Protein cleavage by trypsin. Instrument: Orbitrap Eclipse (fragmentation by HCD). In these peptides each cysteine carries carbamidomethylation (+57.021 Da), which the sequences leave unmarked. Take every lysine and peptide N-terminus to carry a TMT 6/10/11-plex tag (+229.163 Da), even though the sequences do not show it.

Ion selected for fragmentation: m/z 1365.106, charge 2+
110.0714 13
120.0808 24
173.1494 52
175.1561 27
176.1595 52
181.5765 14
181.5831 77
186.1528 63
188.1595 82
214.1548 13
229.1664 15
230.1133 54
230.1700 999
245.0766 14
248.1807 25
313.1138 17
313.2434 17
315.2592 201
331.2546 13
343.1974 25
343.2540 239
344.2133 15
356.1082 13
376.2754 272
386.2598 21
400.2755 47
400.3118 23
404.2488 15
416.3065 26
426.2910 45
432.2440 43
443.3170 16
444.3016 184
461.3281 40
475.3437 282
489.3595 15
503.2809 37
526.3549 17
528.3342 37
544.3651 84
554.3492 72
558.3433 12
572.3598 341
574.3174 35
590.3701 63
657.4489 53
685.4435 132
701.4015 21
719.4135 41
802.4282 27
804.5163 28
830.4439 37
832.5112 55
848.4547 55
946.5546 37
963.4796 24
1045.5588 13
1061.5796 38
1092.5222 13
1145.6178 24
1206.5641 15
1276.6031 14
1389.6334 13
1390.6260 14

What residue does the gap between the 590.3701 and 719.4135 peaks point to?
The step is 129.0434; glutamate (E) has residue mass 129.0426 and matches it.

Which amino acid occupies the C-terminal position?
Lysine [K].

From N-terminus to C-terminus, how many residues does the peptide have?
Peptide length = 18 residues.

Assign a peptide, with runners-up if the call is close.
#1 ITQLFNDT[Phospho]NS[Phospho]NEDEEDVK 99%

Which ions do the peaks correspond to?
230.17 [tag ion], 572.36 [b3], 475.34 [y2], 376.28 [y1], 343.25 [b1], 315.26 [a1], 444.30 [b2], 685.44 [b4], 544.37 [a3], 554.35 [b3-H2O], 590.37 [y3], 848.45 [y5], 832.51 [b5], 230.11 [int TQ], 657.45 [a4], 426.29 [b2-H2O], 719.41 [y4], 1061.58 [b7], 830.44 [y5-H2O], 946.55 [b6], 804.52 [a5], 416.31 [a2], 343.20 [int TQL], 963.48 [y6], 120.08 [immonium F], 701.40 [y4-H2O], 1206.56 [y8], 245.08 [int ED], 1390.63 [y10-H3PO4 13C], 1092.52 [y7], 1389.63 [y10-H3PO4]